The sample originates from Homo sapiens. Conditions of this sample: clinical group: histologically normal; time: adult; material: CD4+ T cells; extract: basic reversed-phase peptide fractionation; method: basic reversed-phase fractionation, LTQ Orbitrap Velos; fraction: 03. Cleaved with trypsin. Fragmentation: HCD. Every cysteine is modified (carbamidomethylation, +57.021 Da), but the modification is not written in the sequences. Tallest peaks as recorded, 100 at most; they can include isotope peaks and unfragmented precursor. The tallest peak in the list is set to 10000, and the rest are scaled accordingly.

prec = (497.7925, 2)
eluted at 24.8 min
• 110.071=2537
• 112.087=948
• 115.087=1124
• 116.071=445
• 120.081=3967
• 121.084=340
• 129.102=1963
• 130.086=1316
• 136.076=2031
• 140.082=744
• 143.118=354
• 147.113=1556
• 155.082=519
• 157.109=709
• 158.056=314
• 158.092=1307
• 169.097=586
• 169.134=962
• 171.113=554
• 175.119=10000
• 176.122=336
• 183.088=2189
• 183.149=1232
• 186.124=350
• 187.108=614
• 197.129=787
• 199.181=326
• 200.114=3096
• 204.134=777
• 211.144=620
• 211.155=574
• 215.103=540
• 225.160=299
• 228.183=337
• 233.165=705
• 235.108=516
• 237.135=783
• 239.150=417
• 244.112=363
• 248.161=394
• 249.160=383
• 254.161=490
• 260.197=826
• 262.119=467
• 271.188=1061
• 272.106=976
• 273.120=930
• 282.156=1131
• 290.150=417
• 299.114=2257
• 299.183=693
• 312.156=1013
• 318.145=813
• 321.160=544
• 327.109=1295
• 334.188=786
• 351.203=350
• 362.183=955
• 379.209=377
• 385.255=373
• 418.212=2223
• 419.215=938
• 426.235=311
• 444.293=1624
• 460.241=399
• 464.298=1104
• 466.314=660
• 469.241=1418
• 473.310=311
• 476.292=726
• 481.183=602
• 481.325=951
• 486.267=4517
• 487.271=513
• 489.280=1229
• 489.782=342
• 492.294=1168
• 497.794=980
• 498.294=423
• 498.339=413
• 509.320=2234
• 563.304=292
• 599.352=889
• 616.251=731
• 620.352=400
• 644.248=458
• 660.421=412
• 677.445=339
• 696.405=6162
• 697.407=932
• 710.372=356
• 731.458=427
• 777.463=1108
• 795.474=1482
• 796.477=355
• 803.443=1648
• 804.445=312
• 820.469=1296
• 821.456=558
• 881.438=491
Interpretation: [Carbamyl]-RVPIPVDR [0.99]
Molecular formula: C43H75N15O12 | Precursor mass error: -1.5 ppm | Explained intensity: 52% | Bonds covered: 6 of 7 | Protein: Glycerol-3-phosphate dehydrogenase, mitochondrial (GPD2, P43304) | Location: 715-722 | Order not fixed by the main ion series: P5-V6
Assigned peaks: 112.087 (imm(R-NH3)) | 157.109 (y1-H2O) | 158.092 (y1-NH3) | 169.134 (internal-VP-CO) | 175.119 (y1) | 176.122 (y1 isotope) | 183.149 (internal-PI-CO) | 187.108 (internal-VD-CO) | 197.129 (internal-VP) | 200.114 (b1) | 211.144 (internal-PI) | 215.103 (internal-VD) | 271.188 (a2) | 273.120 (y2-NH3) | 282.156 (b2-NH3) | 290.150 (y2) | 299.183 (b2) | 312.156 (internal-PVD) | 379.209 (b3-NH3) | 469.241 (y4-NH3) | 481.325 (a4) | 486.267 (y4) | 487.271 (y4 isotope) | 489.280 (precursor-NH3++) | 489.782 (precursor-NH3++ isotope) | 492.294 (b4-NH3) | 497.794 (precursor++) | 498.294 (precursor++ isotope) | 509.320 (b4) | 599.352 (y5) | 696.405 (y6) | 697.407 (y6 isotope) | 777.463 (y7-H2O) | 795.474 (y7) | 796.477 (y7 isotope) | 803.443 (b7-NH3) | 804.445 (b7-NH3 isotope) | 820.469 (b7)